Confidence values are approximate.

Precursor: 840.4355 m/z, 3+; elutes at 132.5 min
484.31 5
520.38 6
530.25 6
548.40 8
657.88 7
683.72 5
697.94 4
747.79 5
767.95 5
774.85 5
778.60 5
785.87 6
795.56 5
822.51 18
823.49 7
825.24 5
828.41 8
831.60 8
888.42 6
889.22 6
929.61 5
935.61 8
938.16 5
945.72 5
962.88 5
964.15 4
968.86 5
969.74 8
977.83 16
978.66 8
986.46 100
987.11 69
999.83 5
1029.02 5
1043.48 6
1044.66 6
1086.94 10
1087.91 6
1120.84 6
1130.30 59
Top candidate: FLSSLPVGGIGLDFVH[Carbamidomethyl]DNGYNLK [uncertain]; FLSSLPVGGIGLD[Carbamidomethyl]FVHDNGYNLK [outside chance]; FLSSLPVGGLGLD[Carbamidomethyl]FVHDNGYNLK [outside chance]; FLSSLPVGGIGLDFVHD[Carbamidomethyl]NGYNLK [outside chance]
Precursor neutral mass: 2518.285 Da
Peak assignments (best match):
| m/z | ion |
|---|---|
| 530.25 | b5-H2O |
| 548.40 | b5 |
| 774.85 | y13^2+ |
| 822.51 | y14-H2O^2+ |
| 831.60 | y14^2+ |
| 888.42 | y16^2+ |
| 938.16 | y17^2+ |
| 977.83 | y18-H2O^2+ or y18-NH3^2+ |
| 986.46 | y18^2+ |
| 1086.94 | y20^2+ |
| 1130.30 | y21^2+ |

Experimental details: The specimen is from Staphylococcus aureus subsp. aureus str. Newman. The protease here was trypsin. Spectra were acquired by CID fragmentation. Fragments were measured at unit resolution, so match them within 0.5 m/z.